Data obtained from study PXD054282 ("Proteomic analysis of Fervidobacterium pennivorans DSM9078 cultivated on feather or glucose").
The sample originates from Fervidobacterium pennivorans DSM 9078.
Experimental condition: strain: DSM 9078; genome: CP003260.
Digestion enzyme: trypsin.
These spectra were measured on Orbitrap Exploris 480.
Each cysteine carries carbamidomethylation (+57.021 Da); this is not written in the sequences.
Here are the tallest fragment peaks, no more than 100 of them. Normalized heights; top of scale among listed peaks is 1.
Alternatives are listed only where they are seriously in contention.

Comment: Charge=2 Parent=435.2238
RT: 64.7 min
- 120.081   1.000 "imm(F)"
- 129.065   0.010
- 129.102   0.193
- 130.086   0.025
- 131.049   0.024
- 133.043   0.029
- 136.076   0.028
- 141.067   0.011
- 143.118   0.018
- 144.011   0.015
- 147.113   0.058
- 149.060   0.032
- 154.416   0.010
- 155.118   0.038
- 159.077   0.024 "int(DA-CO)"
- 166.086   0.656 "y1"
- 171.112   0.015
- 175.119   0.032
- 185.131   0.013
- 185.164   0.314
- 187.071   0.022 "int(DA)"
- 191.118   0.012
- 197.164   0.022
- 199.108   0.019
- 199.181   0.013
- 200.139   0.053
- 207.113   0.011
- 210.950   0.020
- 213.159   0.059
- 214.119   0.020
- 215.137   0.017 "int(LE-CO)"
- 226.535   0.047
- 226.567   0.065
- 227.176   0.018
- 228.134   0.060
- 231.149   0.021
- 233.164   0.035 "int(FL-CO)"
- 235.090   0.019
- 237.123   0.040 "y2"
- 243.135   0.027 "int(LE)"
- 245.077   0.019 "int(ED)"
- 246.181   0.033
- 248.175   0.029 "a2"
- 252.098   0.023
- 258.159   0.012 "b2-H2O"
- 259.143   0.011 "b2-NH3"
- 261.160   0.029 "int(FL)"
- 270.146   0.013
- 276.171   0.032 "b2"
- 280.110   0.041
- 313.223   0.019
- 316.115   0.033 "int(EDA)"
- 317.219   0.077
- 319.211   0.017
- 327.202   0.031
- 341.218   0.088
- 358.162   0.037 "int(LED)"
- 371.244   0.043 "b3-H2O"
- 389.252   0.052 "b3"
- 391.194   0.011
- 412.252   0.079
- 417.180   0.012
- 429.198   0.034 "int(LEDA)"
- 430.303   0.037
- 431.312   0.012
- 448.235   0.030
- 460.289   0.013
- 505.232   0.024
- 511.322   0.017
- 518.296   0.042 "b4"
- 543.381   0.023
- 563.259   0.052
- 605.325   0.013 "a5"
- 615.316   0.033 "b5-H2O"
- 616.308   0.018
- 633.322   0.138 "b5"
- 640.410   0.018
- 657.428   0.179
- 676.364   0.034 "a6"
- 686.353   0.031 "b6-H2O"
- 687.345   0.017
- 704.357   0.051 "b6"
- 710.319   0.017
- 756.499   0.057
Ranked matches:
  KFLEDAF: 95%
Calculated mass: 868.4331 Da
Mass error: -0.0 ppm
Share of listed intensity explained: 52%
Bond coverage: 5 of 6
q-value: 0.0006
Measured neutral mass: 868.433 Da
Peptide ends: one end was not made by the enzyme
Order taken from the database: K1-F2